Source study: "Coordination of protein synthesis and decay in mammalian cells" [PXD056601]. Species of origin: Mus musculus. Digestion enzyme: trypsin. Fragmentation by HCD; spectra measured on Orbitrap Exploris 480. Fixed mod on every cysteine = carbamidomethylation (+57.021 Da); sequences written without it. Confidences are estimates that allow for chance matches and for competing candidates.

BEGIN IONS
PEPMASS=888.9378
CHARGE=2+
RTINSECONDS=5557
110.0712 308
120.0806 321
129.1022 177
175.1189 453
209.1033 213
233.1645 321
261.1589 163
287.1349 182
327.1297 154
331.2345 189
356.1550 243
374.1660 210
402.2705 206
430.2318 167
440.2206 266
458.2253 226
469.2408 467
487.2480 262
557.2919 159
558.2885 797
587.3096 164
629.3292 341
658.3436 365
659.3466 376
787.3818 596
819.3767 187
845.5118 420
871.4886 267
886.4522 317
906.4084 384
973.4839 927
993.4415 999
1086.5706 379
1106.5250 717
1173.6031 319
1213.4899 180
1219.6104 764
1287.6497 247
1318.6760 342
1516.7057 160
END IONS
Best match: IFNDNSLSVEAFQHR
Reliability: 99%
Modifications: none | Elemental formula: C78H117N23O25 | Calculated mass: 1775.8591 Da | Precursor mass error: +1.1 ppm | Intensity explained: 38% | Protein match: Signal transducer and transcription activator 6 (Stat6, P52633) | Species: Mus musculus
Assignments:
H immonium 110.0712
F immonium 120.0806
y1 175.1189
a2 233.1645
b2 261.1589
y8^2 487.2480
y4 587.3096
y5 658.3436
y6 787.3818
y7 886.4522
y8 973.4839
y9 1086.5706
y10 1173.6031
y11 1287.6497
y13 1516.7057